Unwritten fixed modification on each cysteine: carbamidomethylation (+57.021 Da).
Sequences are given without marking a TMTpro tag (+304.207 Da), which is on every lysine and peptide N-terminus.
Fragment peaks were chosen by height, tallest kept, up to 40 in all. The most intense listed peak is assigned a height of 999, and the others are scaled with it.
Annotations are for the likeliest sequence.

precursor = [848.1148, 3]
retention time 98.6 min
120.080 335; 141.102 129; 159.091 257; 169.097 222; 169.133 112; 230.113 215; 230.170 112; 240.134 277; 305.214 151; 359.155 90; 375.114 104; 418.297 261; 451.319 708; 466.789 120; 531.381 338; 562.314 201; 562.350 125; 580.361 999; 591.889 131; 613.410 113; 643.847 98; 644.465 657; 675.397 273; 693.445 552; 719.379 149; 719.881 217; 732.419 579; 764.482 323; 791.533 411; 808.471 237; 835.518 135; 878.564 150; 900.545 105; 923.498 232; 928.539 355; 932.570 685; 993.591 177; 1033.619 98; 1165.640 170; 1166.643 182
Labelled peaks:
451.319 → y1
580.361 → y2
693.445 → y3
808.471 → y4
923.498 → y5
562.314 → b2
675.397 → b3
732.419 → b4
928.539 → b6
562.350 → y2-18
900.545 → a6
230.113 → int(TQ)
359.155 → int(TQE)
120.080 → imm. F
159.091 → imm. W
305.214 → tag ion
Top hit: EQLGPVTQEFWDN(deam)LEK
Est. probability: 99%
Mods: deamidation on N13
Formula: C103[13C]14H178N22[15N]4O36
Theoretical neutral mass: 2541.3248 Da
Share of listed intensity explained: 50%
Bonds covered: 9 of 15
Observed mass: 2541.323 Da
Order taken from the database: E1-Q2, P5-V6, T7-W11

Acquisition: Sample origin: Homo sapiens. Cleavage enzyme: trypsin. Peptides were fragmented with HCD and the spectra were recorded on Orbitrap Exploris 480.